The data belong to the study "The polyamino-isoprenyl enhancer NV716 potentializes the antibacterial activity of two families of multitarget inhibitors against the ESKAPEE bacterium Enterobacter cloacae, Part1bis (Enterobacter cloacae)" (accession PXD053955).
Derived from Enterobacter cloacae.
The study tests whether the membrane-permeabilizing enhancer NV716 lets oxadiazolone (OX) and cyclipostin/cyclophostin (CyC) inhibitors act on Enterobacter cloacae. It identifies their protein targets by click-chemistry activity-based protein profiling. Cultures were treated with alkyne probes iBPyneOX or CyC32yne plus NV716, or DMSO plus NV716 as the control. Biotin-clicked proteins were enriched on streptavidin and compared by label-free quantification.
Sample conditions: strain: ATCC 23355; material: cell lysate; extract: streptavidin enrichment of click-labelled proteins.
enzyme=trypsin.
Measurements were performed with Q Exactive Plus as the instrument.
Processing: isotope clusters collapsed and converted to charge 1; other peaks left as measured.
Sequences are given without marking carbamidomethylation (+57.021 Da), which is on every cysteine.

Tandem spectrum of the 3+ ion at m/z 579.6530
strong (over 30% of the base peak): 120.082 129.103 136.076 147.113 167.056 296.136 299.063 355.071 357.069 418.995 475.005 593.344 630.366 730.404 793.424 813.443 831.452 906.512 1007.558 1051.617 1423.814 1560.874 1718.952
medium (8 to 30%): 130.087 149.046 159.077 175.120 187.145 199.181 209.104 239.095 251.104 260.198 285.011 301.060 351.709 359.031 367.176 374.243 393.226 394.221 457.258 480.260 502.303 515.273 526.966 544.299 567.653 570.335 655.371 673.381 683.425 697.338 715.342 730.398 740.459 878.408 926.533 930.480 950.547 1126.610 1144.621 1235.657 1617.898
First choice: TGHALLHTLYQQNLK 0.99
Elemental formula: C78H125N23O22 | Theoretical neutral mass: 1735.9370 Da | Error: +0.1 ppm | Intensity explained: 51% | Backbone bonds with an ion: 13 of 14 | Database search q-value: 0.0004 | Precursor neutral mass: 1735.937 Da
Identified fragments: 147.113 is y1; 260.198 is y2; 374.243 is y3; 502.303 is y4; 630.366 is y5; 793.424 is y6; 906.512 is y7; 1007.558 is y8; 1144.621 is y9; 526.966 is y13^3+; 159.077 is b2; 296.136 is b3; 367.176 is b4; 480.260 is b5; 593.344 is b6; 730.398 is b7; 831.452 is b8; 1235.657 is b11; 129.103 is y1-H2O; 130.087 is y1-NH3; 1126.610 is y9-H2O; 1423.814 is y12-H2O; 1560.874 is y13-H2O; 1617.898 is y14-H2O; 813.443 is b8-H2O; 926.533 is b9-H2O; 209.104 is internal HA; 136.076 is imm(Y)